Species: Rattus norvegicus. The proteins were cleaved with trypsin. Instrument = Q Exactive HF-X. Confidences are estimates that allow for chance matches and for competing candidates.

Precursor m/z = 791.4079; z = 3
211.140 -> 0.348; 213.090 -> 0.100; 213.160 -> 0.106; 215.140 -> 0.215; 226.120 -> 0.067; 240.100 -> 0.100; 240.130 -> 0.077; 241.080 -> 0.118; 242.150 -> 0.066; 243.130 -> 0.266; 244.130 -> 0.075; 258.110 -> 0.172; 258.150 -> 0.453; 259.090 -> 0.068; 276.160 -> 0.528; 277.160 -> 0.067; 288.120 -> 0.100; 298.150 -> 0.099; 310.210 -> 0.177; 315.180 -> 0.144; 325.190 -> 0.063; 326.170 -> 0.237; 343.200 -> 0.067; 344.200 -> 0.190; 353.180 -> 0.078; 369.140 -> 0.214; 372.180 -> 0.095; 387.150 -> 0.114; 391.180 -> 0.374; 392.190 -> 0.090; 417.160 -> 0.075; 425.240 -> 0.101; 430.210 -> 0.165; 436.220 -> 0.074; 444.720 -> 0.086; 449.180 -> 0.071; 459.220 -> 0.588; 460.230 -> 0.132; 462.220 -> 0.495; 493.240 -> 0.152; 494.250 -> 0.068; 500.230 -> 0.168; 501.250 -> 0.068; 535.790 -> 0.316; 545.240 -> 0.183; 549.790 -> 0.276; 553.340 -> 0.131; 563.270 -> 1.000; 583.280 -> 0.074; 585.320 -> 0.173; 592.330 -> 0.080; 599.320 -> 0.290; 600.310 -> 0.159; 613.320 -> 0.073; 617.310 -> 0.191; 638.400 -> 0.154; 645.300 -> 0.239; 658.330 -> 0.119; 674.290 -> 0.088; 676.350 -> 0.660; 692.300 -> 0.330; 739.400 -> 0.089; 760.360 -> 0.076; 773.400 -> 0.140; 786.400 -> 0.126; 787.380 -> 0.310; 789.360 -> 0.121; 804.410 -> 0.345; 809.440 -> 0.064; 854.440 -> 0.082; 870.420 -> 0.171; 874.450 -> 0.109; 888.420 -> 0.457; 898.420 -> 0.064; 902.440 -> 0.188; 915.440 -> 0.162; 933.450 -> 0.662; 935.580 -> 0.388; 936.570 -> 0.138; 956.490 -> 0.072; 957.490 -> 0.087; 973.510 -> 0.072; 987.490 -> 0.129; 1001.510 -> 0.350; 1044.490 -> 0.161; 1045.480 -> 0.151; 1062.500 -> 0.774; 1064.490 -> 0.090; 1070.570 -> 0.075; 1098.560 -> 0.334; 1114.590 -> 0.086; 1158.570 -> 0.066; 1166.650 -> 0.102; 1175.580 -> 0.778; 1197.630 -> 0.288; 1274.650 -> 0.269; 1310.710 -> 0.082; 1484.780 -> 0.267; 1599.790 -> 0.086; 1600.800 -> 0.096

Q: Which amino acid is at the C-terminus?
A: K, that is, lysine.

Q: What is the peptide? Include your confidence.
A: PVFDWKDPLVLEEQLTADEK
How sure: secure, 99%

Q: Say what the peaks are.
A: 213.16 is LV internal, 215.14 is LT internal, 240.10 is EQ-H2O internal, 241.08 is EE-H2O internal, 242.15 is QL internal, 244.13 is KD internal, 258.11 is EQ internal, 258.15 is y2-H2O, 259.09 is EE internal, 276.16 is y2, 288.12 is TAD internal, 310.21 is PLV internal, 315.18 is WK internal, 326.17 is DPL internal, 343.20 is QLT internal, 344.20 is b3, 369.14 is EEQ-H2O internal, 387.15 is EEQ internal, 391.18 is y3, 417.16 is TADE internal, 425.24 is DPLV internal, 430.21 is DWK internal, 444.72 is b7 2+, 449.18 is FDW internal, 459.22 is b4, 462.22 is y4, 493.24 is b8 2+, 549.79 is b9 2+, 563.27 is y5, 599.32 is b10 2+, 617.31 is a5, 645.30 is b5, 658.33 is y6-H2O, 676.35 is y6, 773.40 is b6, 786.40 is y7-H2O, 787.38 is y7-NH3, 804.41 is y7, 870.42 is b7-H2O, 888.42 is b7, 915.44 is y8-H2O, 933.45 is y8, 957.49 is y16 2+, 1044.49 is y9-H2O, 1045.48 is y9-NH3, 1062.50 is y9, 1070.57 is a9, 1098.56 is b9, 1158.57 is y10-NH3, 1175.58 is y10, 1197.63 is b10, 1274.65 is y11, 1310.71 is b11, 1484.78 is y13, 1599.79 is y14, 1600.80 is y14 M+1

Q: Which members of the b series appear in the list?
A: b3, b4, b5, b6, b7, b8, b9, b10 and b11.